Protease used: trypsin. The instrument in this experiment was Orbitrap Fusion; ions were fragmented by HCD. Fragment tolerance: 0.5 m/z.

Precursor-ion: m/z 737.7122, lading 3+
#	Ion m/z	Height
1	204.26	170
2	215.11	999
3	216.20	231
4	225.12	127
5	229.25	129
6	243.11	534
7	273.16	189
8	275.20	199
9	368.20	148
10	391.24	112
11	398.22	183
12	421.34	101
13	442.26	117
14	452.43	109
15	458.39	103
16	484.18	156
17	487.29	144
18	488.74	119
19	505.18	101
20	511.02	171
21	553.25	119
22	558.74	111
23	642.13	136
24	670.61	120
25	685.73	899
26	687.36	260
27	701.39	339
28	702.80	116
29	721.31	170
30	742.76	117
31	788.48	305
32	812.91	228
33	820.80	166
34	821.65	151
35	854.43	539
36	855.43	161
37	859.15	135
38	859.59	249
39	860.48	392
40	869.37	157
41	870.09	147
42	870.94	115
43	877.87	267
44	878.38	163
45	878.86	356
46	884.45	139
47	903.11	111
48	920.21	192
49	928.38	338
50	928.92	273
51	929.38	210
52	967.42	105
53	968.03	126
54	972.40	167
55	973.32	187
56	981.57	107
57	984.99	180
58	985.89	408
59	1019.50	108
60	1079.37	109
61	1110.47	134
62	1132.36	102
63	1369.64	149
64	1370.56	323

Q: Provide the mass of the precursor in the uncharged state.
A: The expression (m/z − 1.00728) × 3 evaluates to 2210.115 Da.

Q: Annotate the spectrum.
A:
y2: 204.26
a2: 215.11
b2-H2O: 225.12
b2: 243.11
y3: 275.20
y5: 505.18
b5-H2O: 553.25
y13++: 685.73
y7: 701.39
y8: 788.48
b16++: 854.43
y9: 859.59
y17++: 877.87
y18++: 928.38
y10: 972.40
y19++: 984.99
y13: 1369.64

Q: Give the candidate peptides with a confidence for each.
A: EILTNGTLPYHIASPVDDAGK
Probability correct: 99%